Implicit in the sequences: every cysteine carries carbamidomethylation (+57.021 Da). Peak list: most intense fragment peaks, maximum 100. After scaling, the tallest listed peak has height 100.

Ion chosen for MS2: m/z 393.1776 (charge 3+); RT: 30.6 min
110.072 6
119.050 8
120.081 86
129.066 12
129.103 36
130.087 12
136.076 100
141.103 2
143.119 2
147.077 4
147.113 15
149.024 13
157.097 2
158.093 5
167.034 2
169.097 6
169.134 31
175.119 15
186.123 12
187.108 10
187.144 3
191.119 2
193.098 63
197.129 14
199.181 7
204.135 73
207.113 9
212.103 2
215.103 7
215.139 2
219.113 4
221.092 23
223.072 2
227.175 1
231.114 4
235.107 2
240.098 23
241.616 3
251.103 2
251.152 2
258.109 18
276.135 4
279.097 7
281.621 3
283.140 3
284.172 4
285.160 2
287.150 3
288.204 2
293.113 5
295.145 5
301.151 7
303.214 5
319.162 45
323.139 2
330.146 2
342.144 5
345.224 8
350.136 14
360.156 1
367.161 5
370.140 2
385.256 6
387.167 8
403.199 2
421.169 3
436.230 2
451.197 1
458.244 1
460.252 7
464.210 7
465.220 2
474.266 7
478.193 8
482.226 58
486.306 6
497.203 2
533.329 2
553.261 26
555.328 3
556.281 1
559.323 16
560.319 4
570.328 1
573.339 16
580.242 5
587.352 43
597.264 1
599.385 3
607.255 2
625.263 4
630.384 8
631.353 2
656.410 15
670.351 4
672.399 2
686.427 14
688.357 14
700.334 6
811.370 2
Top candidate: GYEQFAYDGK
Match confidence: 0.99
Modifications: none; Elemental formula: C54H72N12O18; Calculated monoisotopic mass: 1176.5088 Da; Error: +1.9 ppm; Explained intensity: 63%; Bonds covered: 8 of 9; From protein: HLA class I histocompatibility antigen, alpha chain E (HLA-E, P13747); Taxon: Homo sapiens; Observed mass: 1176.511 Da
Marked peaks: 120.081 [F immonium]; 129.103 [y1-H2O]; 130.087 [y1-NH3]; 136.076 [Y immonium]; 147.113 [y1]; 186.123 [y2-H2O]; 187.108 [y2-NH3]; 191.119 [int(FA-CO)]; 193.098 [a2]; 204.135 [y2]; 207.113 [int(AY-CO)]; 219.113 [int(FA)]; 221.092 [b2]; 235.107 [int(AY)]; 240.098 [int(EQ-H2O)]; 241.616 [y4++]; 251.103 [int(YD-CO)]; 258.109 [int(EQ)]; 276.135 [int(QF)]; 279.097 [int(YD)]; 293.113 [int(YE)]; 301.151 [y3-H2O]; 319.162 [y3]; 350.136 [b3]; 464.210 [y4-H2O]; 478.193 [b4]; 482.226 [y4]; 497.203 [int(FAYD)]; 553.261 [y5]; 597.264 [a5]; 607.255 [b5-H2O]; 625.263 [b5]; 700.334 [y6]; 811.370 [y7-NH3]

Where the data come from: The biological source of the sample is Homo sapiens. Cleavage enzyme: trypsin. Tandem mass spectra were obtained by HCD.